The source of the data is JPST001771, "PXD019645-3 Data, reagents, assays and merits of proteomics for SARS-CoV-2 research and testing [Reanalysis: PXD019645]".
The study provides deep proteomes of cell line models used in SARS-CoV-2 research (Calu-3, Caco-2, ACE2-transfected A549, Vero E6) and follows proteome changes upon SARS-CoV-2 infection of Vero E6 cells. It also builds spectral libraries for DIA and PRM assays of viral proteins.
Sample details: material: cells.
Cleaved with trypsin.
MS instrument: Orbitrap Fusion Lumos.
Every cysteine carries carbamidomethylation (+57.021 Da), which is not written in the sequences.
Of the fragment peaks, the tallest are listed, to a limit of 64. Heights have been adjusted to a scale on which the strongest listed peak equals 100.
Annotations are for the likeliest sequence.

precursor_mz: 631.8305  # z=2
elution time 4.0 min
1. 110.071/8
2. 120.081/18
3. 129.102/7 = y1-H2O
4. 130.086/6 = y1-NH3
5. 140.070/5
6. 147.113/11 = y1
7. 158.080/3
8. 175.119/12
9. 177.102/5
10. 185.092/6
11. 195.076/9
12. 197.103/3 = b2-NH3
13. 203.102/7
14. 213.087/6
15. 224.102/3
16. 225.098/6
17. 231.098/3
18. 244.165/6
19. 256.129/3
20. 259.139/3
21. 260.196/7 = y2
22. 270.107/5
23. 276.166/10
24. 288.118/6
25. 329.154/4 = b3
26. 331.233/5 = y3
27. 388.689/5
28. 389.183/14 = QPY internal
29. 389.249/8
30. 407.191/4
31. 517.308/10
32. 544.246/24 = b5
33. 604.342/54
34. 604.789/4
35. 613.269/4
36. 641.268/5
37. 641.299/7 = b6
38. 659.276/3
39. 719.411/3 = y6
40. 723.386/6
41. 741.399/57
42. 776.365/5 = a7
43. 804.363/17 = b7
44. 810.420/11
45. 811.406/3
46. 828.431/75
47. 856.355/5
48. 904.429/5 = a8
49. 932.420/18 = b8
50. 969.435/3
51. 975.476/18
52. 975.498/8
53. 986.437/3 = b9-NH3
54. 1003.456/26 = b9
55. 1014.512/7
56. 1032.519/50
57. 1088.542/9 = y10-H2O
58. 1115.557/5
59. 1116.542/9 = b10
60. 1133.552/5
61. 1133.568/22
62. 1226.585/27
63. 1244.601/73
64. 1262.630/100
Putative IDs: {"RGDSQPYQALK": 0.99}
Monoisotopic mass: 1261.6415 Da | Share of listed intensity explained: 21% | Bonds covered: 7 of 10 | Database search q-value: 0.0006 | Neutral mass: 1261.646 Da | Order not fixed by the main ion series: R1-D3, S4-Q5